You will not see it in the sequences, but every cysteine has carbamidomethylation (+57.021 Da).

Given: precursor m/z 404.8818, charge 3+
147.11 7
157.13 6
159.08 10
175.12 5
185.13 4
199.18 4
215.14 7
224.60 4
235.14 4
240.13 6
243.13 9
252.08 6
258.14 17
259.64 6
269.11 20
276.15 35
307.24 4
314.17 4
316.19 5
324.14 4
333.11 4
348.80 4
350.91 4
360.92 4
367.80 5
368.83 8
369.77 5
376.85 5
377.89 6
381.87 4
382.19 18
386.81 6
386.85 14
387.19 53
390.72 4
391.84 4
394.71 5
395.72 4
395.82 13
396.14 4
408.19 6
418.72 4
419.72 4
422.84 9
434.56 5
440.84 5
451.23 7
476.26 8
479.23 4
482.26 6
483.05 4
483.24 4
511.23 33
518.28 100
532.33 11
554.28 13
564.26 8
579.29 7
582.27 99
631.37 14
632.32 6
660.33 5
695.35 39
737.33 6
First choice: MHLEALLEEK (99%)
Calculated monoisotopic mass: 1211.6220 Da
Error: +1.3 ppm
Bond coverage: 7 of 9
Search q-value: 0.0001
Protein match: DnaK family protein (TGME49_226830, S8F106)
Peak identities:
| m/z | ion |
|---|---|
| 518.28 | y4 |
| 582.27 | b5 |
| 387.19 | y3-H2O |
| 695.35 | b6 |
| 276.15 | y2 |
| 511.23 | b4 |
| 269.11 | b2 |
| 382.19 | b3 |
| 258.14 | y2-H2O |
| 631.37 | y5 |
| 554.28 | a5 |
| 243.13 | internal LE |
| 564.26 | b5-H2O |
| 215.14 | internal LE-CO |
| 147.11 | y1 |
| 451.23 | internal HLEA |
| 157.13 | internal AL-CO |
| 259.64 | y4^2 |
| 316.19 | y5^2 |
| 185.13 | internal AL |
| 483.24 | a4 |
| 314.17 | internal LEA |

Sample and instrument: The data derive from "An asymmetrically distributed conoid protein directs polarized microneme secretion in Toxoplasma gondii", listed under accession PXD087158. Species of origin: Toxoplasma gondii ME49. Experimental condition: extract: streptavidin enrichment of biotinylated proteins, in-gel tryptic digest. Proteolytic enzyme: trypsin.